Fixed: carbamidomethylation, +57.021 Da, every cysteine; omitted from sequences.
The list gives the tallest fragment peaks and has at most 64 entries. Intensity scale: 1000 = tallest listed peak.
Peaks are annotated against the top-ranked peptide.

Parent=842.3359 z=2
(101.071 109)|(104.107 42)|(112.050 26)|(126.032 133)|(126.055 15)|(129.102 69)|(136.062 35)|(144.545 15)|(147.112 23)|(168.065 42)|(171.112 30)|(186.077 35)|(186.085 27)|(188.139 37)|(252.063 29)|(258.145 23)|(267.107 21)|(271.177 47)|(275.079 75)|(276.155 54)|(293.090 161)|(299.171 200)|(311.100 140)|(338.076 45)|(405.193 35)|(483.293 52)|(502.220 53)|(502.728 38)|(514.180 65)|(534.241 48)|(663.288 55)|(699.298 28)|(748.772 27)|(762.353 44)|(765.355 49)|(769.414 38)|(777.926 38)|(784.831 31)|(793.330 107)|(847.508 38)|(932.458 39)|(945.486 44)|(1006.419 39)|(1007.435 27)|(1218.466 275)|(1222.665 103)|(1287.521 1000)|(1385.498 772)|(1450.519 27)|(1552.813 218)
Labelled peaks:
147.112	y1
276.155	y2
405.193	y3
534.241	y4
663.288	y5
762.353	y6
1006.419	y8
1385.498	y11
171.112	b2
299.171	b3
129.102	y1-H2O
258.145	y2-H2O
1287.521	y11-H3PO4
748.772	y12-NH3++
271.177	a3
186.085	int GQ
101.071	Q immonium
Best hit: IGQPS(+79.97)DDEVEEEEK (99%)
Modified residues: phosphorylation on S5
Molecular formula: C65H103N16O34P
Calculated mass: 1682.6560 Da
Error: +0.7 ppm
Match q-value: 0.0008
Source protein: DUF4200 domain-containing protein (A0A913Y0D5)
Residues: 104-117
Neutral mass: 1682.657 Da
Order not shown by the fragments: I1-G2, P4-D6, D7-E8

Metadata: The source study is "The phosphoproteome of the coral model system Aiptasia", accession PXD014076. The sample under study is from Exaiptasia diaphana. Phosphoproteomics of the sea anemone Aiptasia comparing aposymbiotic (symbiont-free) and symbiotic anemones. Sample conditions: material: whole anemones; extract: TiO2 phosphopeptide enrichment after high pH fractionation. Digestion: trypsin. Fragment m/z values are singly charged equivalents where a charge could be assigned, and as recorded otherwise.